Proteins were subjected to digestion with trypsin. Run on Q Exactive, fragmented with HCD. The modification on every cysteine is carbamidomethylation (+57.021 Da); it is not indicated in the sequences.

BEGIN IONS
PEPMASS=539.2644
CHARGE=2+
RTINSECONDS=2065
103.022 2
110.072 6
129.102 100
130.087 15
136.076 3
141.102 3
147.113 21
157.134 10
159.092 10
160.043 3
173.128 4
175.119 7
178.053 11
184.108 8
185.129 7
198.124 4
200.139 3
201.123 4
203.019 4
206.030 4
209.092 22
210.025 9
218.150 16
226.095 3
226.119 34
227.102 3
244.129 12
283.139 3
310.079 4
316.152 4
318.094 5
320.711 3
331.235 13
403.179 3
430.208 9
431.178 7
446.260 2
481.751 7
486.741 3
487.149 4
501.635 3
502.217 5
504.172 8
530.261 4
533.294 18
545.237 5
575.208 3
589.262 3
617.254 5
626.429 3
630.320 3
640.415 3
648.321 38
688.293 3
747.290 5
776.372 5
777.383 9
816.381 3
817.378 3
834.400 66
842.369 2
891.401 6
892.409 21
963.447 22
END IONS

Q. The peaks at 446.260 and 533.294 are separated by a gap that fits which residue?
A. A gap of 87.034 fits serine (S), residue mass 87.032.

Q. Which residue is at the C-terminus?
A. K, that is, lysine.

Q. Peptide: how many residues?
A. 9 residues in total.

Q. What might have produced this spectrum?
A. {"DKWDSDLAK": "99%"}

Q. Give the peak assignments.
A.
mz,ion
147.113,y1
218.150,y2
331.235,y3
446.260,y4
533.294,y5
648.321,y6
834.400,y7
481.751,y8^2
244.129,b2
430.208,b3
545.237,b4
747.290,b6
129.102,y1-H2O
130.087,y1-NH3
200.139,y2-H2O
201.123,y2-NH3
316.152,y6-NH3^2
817.378,y7-NH3
226.119,b2-H2O
227.102,b2-NH3
842.369,b7-H2O
530.261,p-H2O^2
157.134,int. LA-CO
185.129,int. LA
318.094,int. DSD
431.178,int. DSDL
504.172,int. WDSD
159.092,Imm-W

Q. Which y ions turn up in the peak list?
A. y1, y2, y3, y4, y5, y6, y7 and y8.

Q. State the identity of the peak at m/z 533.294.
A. The ion observed at m/z 533.294 is y5. It represents the last 5 residues (SDLAK), charge 1+.

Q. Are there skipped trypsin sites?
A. Missed after K2; count 1.

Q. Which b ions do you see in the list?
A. b2, b3, b4 and b6.